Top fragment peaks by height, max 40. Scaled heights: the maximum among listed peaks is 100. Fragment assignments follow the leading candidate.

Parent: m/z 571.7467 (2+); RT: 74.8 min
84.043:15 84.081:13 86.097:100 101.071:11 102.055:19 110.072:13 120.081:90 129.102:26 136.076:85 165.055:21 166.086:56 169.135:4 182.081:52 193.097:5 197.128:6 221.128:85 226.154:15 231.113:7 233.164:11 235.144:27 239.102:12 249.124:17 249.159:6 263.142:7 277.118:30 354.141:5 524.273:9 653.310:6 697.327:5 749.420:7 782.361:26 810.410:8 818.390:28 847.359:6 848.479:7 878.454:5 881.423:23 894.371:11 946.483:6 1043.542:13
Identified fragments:
immonium L/I 86.097
immonium H 110.072
immonium F 120.081
y1 166.086
a2 221.128
b2-H2O 231.113
b2 249.124
internal DHT 354.141
y7 894.371
Sequence: TFLDM(+15.99)DHTF
Chance of being right: 0.85
Modified residues: oxidation on M5 | Monoisotopic mass: 1141.4750 Da | Error: +3.4 ppm | Cleavages seen: 2 of 8 | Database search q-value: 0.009 | Species: Homo sapiens | Neutral mass: 1141.479 Da | Order taken from the database: T1-F2, L3-T8

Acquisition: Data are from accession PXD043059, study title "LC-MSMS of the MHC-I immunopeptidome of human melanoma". The sample originates from Homo sapiens. Conditions of this sample: extract: MHC class I immunoprecipitated peptides. The peptides were analyzed without enzymatic digestion. The data come from orbitrap.